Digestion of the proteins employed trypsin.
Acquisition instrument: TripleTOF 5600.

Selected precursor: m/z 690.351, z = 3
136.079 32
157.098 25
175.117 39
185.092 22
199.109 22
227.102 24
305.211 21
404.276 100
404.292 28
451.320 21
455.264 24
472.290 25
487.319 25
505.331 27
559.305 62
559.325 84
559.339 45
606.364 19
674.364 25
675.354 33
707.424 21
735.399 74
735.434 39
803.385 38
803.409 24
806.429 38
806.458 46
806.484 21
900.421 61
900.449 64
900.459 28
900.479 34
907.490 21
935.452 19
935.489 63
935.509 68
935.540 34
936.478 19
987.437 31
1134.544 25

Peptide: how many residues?
Number of residues: 16.

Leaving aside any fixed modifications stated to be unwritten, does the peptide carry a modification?
Yes: an iTRAQ 8-plex tag on the N-terminus.

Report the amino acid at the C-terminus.
That is arginine (R).

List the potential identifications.
* [iTRAQ8plex]-VTTEAEFSPEDSPSLR (99%)

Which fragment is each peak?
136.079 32 ?
157.098 25 ?
175.117 39 y(1)
185.092 22 ?
199.109 22 ?
227.102 24 ?
305.211 21 tag ion
404.276 100 b(1)
404.292 28 ?
451.320 21 ?
455.264 24 y(4)-NH3
472.290 25 y(4)
487.319 25 b(2)-H2O
505.331 27 b(2)
559.305 62 ?
559.325 84 y(5)
559.339 45 ?
606.364 19 b(3)
674.364 25 ?
675.354 33 ?
707.424 21 ?
735.399 74 ?
735.434 39 ?
803.385 38 y(7)
803.409 24 ?
806.429 38 ?
806.458 46 b(5)
806.484 21 ?
900.421 61 ?
900.449 64 y(8)
900.459 28 ?
900.479 34 ?
907.490 21 ?
935.452 19 ?
935.489 63 b(6)
935.509 68 ?
935.540 34 ?
936.478 19 ?
987.437 31 ?
1134.544 25 y(10)

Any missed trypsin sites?
The peptide contains none.

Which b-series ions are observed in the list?
b1, b2, b3, b5 and b6.

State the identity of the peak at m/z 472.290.
m/z 472.290 is y(4): the last 4 residues (PSLR), charge 1+.